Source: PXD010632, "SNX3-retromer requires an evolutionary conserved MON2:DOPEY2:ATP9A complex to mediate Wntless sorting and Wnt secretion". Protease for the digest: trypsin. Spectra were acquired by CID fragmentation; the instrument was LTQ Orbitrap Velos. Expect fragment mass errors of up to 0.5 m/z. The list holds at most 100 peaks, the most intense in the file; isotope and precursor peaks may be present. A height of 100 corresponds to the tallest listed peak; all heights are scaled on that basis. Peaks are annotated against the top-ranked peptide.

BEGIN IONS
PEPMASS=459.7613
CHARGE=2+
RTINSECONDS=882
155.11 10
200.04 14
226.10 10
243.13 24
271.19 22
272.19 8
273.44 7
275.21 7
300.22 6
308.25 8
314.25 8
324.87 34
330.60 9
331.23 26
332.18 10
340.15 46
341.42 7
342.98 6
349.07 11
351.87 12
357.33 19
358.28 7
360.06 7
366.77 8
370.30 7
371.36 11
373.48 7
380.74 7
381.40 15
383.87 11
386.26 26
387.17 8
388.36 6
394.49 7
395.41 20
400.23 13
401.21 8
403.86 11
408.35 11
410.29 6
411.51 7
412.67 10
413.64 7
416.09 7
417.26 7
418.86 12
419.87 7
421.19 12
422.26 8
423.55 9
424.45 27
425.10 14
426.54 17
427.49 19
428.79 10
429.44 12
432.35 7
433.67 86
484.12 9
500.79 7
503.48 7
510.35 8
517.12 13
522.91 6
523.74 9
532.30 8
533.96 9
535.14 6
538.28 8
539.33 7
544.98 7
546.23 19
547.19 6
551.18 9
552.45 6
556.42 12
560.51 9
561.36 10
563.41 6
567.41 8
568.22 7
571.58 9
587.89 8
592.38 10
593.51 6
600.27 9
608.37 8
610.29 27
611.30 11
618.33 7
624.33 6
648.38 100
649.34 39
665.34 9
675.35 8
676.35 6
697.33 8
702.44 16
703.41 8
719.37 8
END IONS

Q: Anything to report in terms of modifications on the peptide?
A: Yes, the peptide has a heavy SILAC label on K10.

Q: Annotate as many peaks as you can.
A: 155.11 -> y1 +K[+8.0142]; 381.40 -> y3 +PE; 551.18 -> y5 +VA; 648.38 -> y6 +P; 324.87 -> y6²⁺; 719.37 -> y7 +A; 200.04 -> b3 +AGA; 271.19 -> b4 +A; 538.28 -> b7 +PVA; 243.13 -> a4; 649.34 -> y6 13C

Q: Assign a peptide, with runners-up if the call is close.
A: AGAAPVAPEK[+8.0142], confident

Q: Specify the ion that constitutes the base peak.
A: The peak at m/z 648.38 is the ion y6, which here means the last 6 residues (PVAPEK), charge 1+.

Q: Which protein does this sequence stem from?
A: Rho guanine nucleotide exchange factor 2 (ARHGEF2, Q92974), residues 790 to 799.

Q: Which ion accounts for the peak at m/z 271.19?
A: You are looking at b4 at m/z 271.19, which corresponds to the first 4 residues (AGAA), charge 1+.